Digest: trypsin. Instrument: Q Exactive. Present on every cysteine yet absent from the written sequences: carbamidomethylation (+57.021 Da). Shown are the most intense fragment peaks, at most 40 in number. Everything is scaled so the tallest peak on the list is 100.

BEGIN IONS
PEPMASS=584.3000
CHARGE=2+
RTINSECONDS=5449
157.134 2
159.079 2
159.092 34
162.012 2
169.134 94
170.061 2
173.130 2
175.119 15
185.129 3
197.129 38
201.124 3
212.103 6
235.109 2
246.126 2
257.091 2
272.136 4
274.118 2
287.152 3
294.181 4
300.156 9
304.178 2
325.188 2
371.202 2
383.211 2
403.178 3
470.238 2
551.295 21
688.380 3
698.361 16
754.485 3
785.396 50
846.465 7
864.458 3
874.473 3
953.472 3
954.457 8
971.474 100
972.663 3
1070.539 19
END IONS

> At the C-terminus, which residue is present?
Residue: arginine (R).

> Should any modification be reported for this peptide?
No modifications to list.

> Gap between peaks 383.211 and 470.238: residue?
Subtraction gives 87.027, which matches the residue mass of serine (S) (87.032).

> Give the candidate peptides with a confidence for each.
PVWSFYVNR (confidence 99%)

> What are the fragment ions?
159.09 (W immonium), 169.13 (a2), 175.12 (y1), 197.13 (b2), 235.11 (internal SF), 246.13 (internal WS-CO), 272.14 (y2-NH3), 274.12 (internal WS), 371.20 (y3-NH3), 383.21 (b3), 470.24 (b4), 551.30 (y4), 698.36 (y5), 785.40 (y6), 953.47 (y7-H2O), 954.46 (y7-NH3), 971.47 (y7), 1070.54 (y8)

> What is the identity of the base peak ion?
That's y7 at m/z 971.474, in other words the last 7 residues (WSFYVNR), charge 1+.

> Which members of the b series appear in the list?
b2, b3 and b4.